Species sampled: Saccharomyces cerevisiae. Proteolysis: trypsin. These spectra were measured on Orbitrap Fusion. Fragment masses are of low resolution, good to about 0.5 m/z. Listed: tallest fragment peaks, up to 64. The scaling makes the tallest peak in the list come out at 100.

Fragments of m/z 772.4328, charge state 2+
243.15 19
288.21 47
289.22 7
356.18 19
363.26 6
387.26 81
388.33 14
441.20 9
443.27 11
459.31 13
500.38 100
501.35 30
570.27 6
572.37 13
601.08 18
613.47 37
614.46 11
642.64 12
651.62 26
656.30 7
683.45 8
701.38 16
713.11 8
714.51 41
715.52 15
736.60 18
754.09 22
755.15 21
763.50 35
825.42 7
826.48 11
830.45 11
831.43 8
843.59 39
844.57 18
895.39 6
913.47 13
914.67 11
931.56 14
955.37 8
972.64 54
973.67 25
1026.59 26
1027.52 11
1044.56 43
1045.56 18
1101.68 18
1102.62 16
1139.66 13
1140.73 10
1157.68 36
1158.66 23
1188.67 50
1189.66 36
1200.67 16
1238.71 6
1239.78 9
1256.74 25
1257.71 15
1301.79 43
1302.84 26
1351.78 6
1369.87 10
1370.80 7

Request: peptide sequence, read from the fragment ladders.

In neutral form, the 2+ precursor at m/z 772.4328 has a mass of 1542.851 Da.

y series, C-terminal residue first, counted from water plus a proton (19.018):
y2 288.21: +269.19 = a gap that could be L/I + R
y3 387.26: +99.05 = V
y4 500.38: +113.12 = L/I
y5 613.47: +113.09 = L/I
y6 714.51: +101.04 = T
y7 843.59: +129.08 = E
y8 972.64: +129.05 = E
y9 1101.68: +129.04 = E
y10 1188.67: +86.99 = S
y11 1301.79: +113.12 = L/I
The whole peptide (MH+) lies 242.07 above the last y ion, matching a gap that could be E + L/I, or K/Q + N

For the b series, read from the N-terminus and start from a proton (1.007):
b2 243.15: +242.14 = a gap that could be E + L/I, or K/Q + N
b3 356.18: +113.03 = L/I
b4 443.27: +87.09 = S
b5 572.37: +129.10 = E
b6 701.38: +129.01 = E
b7 830.45: +129.07 = E
b8 931.56: +101.11 = T
b9 1044.56: +113.00 = L/I
b10 1157.68: +113.12 = L/I
b11 1256.74: +99.06 = V
b12 1369.87: +113.13 = L/I
Last b ion to MH+ minus water: 155.98 = R

Together the steps give <242.14>LSEEETLLVLR, with each open stretch written as its mass. I and L are not distinguished.

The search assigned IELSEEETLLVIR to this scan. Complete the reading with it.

242.14: IE, 242.127 by calculation
Whole peptide: calculated 1542.850 Da, measured 1542.851.

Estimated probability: 99%
Annotated peaks: b2 243.15, y2 288.21, b3 356.18, y3 387.26, y3 iso1 388.33, b4 443.27, y4 500.38, y4 iso1 501.35, b5 572.37, y5 613.47, y5 iso1 614.46, y11^2 651.62, b6-H2O 683.45, b6 701.38, y6 714.51, y6 iso1 715.52, p-H2O^2 763.50, y7-H2O 825.42, y7-NH3 826.48, b7 830.45, y7 843.59, y7 iso1 844.57, b8-H2O 913.47, b8 931.56, y8 972.64, y8 iso1 973.67, b9-H2O 1026.59, b9-H2O iso1 1027.52, b9 1044.56, b9 iso1 1045.56, y9 1101.68, y9 iso1 1102.62, b10-H2O 1139.66, b10-H2O iso1 1140.73, b10 1157.68, b10 iso1 1158.66, y10 1188.67, y10 iso1 1189.66, b11-H2O 1238.71, b11 1256.74, b11 iso1 1257.71, y11 1301.79, y11 iso1 1302.84, b12-H2O 1351.78, b12 1369.87, b12 iso1 1370.80